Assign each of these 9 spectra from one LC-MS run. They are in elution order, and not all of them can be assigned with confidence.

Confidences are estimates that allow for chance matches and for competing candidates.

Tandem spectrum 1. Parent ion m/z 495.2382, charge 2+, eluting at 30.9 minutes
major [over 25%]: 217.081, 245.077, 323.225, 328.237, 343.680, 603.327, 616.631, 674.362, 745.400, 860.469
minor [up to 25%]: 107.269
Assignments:
674.362 → y5
745.400 → y6
217.081 → a2
245.077 → b2
603.327 → y4
Proposed sequence: DEAAEIWR 0.85; or something unlisted 0.15

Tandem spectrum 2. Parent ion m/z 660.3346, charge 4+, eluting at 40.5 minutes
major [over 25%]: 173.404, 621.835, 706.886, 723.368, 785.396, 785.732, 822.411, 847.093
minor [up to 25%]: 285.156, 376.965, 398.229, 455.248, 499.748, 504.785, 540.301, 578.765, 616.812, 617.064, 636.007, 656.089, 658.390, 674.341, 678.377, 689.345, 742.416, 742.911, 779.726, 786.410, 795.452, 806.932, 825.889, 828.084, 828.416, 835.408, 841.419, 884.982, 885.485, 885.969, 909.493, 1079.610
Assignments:
847.093 → y25+++
785.732 → y23+++ isotope
785.396 → y23+++
723.368 → y22+++
706.886 → y15++
621.835 → y13++
828.416 → y24+++ isotope
806.932 → y17++
540.301 → y12++
909.493 → y10
674.341 → y21+++
742.911 → y16++ isotope
285.156 → b3
742.416 → y16++
658.390 → y8
885.485 → y19++ isotope
504.785 → y11++
884.982 → y19++
636.007 → y20+++
398.229 → y9++
656.089 → parent-NH3++++
828.084 → y24+++
795.452 → y9
678.377 → y14++
1079.610 → y12
455.248 → y10++
Proposed sequence: VGQWFDHGVEAGLYAVNHGGGVLGAK 0.99

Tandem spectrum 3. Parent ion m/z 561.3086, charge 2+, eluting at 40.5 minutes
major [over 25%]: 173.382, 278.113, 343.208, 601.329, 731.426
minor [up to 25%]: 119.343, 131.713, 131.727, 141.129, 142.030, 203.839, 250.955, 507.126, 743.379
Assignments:
278.113 → b2
731.426 → y6
343.208 → y3
Proposed sequence: YNLFQLPAR 0.75; or something unlisted 0.25

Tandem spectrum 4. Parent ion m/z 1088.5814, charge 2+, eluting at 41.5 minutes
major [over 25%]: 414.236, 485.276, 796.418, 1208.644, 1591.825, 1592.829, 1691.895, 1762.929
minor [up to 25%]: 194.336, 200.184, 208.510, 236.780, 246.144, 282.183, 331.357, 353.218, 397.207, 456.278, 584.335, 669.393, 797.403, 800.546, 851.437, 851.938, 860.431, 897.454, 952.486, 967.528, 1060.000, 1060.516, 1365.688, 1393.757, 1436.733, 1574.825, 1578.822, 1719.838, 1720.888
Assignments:
1592.829 → b17
1762.929 → b19
414.236 → y4
1691.895 → b18
485.276 → y5
584.335 → y6
353.218 → b4-H2O
1436.733 → y15
1574.825 → b17-H2O
282.183 → int(PAL)
246.144 → y2
1365.688 → y14
1578.822 → y17
669.393 → b7
397.207 → y4-NH3
Proposed sequence: AVSLLNAAAGNGIAHTMVAPALN 0.90

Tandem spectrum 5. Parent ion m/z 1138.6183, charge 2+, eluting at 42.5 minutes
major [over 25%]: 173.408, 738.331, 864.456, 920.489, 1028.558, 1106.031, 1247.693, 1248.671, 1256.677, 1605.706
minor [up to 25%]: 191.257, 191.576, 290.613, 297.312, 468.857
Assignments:
1028.558 → y10
1247.693 → b11
920.489 → b8
1256.677 → y12
Proposed sequence: IVLVDGHWVEVPPSASMLAVR picked at isotope +1 0.60; or something unlisted 0.40

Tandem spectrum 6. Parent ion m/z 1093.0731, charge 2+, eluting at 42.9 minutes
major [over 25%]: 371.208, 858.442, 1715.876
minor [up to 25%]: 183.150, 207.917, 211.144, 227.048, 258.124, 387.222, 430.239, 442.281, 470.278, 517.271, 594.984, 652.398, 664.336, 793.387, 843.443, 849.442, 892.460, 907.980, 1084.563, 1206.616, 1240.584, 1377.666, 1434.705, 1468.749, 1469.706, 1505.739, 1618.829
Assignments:
1715.876 → y17
858.442 → y17++
371.208 → b3
1434.705 → y14
470.278 → b4
258.124 → b2
1505.739 → y15
442.281 → a4
907.980 → y18++
793.387 → y7
517.271 → y5
430.239 → y4
892.460 → y8
211.144 → int(PL)
664.336 → y6
1084.563 → parent-NH3++
1377.666 → y13
1618.829 → y16
849.442 → y17-H2O++
183.150 → int(PL-CO)
1206.616 → y11
Proposed sequence: WALVPLAGGNSQVVEFSPTGR 0.99

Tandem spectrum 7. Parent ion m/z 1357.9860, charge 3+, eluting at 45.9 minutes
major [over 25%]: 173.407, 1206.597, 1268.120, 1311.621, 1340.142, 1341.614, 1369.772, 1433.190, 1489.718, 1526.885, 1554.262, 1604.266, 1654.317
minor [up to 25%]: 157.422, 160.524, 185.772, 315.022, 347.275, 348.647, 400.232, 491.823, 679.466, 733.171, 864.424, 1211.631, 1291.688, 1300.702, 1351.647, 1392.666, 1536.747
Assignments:
1340.142 → y25++
1433.190 → y26++
1268.120 → y23++
1489.718 → y27++
1604.266 → y29++
1206.597 → b11
1311.621 → y24++
1300.702 → y11
1392.666 → b12
1351.647 → parent-H2O+++
400.232 → y4
864.424 → b8
1536.747 → b14
Proposed sequence: YGVTESQVTQLWGSPSSTSTTTYDGHPEVIWIYPAGR picked at isotope +1 0.60; or something unlisted 0.40

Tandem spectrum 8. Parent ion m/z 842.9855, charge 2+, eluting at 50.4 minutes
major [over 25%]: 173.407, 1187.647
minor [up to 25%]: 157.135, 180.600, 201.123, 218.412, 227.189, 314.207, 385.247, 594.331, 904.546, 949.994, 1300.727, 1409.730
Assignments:
1187.647 → y10
385.247 → b4
1300.727 → y11
594.331 → y10++
201.123 → b2
314.207 → b3
Proposed sequence: TVLALPINDFLELAR 0.90

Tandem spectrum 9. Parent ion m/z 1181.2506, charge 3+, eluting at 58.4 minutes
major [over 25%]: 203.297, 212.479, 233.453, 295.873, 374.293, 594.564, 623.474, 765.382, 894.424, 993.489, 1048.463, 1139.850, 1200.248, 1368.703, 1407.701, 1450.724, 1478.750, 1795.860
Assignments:
993.489 → y9
1478.750 → y14
765.382 → y7
1407.701 → y13
1450.724 → b14
894.424 → y8
Proposed sequence: LTGFVASTPEFTAQPTVMNAASDLVVEVFGEQ(deam)GK 0.50; or something unlisted 0.50

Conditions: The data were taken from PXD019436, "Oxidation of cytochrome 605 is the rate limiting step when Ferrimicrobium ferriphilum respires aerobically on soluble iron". The sample comes from Ferrimicrobium acidiphilum DSM 19497. Sample details: strain: DSM 19497; material: cells. Digestion was done with trypsin. Note that the data were acquired on Orbitrap Fusion with HCD fragmentation.